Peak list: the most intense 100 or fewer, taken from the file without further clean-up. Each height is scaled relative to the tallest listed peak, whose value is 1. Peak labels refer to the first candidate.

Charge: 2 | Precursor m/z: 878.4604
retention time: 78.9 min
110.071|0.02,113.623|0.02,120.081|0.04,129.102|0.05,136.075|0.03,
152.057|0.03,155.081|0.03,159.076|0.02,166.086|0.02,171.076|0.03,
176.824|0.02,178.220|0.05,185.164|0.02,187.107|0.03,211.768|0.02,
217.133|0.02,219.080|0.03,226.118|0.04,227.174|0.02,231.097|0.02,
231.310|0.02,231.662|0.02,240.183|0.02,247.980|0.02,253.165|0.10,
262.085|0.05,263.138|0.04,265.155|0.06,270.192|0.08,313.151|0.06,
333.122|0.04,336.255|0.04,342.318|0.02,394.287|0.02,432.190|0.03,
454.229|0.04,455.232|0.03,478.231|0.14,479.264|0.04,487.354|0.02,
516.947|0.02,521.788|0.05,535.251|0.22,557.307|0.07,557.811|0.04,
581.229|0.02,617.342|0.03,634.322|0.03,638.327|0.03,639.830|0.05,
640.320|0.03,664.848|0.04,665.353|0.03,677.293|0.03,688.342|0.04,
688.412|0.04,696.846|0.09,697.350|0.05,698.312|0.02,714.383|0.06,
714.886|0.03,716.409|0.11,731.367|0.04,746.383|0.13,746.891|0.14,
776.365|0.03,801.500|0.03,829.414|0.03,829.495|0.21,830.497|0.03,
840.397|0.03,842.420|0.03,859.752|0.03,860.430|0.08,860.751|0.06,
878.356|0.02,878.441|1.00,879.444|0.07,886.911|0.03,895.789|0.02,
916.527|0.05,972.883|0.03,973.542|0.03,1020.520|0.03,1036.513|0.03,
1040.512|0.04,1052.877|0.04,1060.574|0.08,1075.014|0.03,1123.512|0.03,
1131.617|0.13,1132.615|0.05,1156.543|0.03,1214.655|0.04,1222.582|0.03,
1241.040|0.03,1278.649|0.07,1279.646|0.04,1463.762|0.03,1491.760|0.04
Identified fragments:
166.086 → y1
265.155 → y2
840.397 → y8
1040.512 → y10
270.192 → b2
617.342 → b5
716.409 → b6
829.495 → b7
916.527 → b8
973.542 → b9
1060.574 → b10
1131.617 → b11
1278.649 → b12
639.830 → b12++
696.846 → b13++
1491.760 → b14
746.383 → b14++
253.165 → b2-NH3
521.788 → b10-H2O++
557.307 → b11-H2O++
1214.655 → b12-CH4SO
688.342 → b13-NH3++
688.412 → a6
801.500 → a7
1463.762 → a14
333.122 → internal AM(+15.99)N
432.190 → internal AM(+15.99)NV
120.081 → imm. F
136.075 → imm. Y
557.811 → b11-H2O++ isotope
697.350 → b13++ isotope
746.891 → b14++ isotope
830.497 → b7 isotope
1132.615 → b11 isotope
1279.646 → b12 isotope
Top candidate: LRPSYVLSGSAM(+15.99)NVVF
Conf.: almost certain, 99%
Alternatives: none close
Modified residues: oxidation on M12
Monoisotopic mass: 1754.9025 Da
Precursor error: +2.1 ppm
Share of listed intensity explained: 39%
Cleavages seen: 12 of 15
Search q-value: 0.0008
Protein: Carbamoyl-phosphate synthase [ammonia], mitochondrial (CPS1, P31327)
Position in protein: 1128-1143
Order not shown by the fragments: L1-R2, P3-Y5

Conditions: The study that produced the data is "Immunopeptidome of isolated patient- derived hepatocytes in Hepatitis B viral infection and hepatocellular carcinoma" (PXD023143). Source species: Homo sapiens. Conditions of this sample: extract: HLA-I bound peptides (immunoprecipitation). These peptides were analyzed without prior protease digestion. The fragmentation method was HCD, and the measurements were made on Orbitrap Fusion Lumos.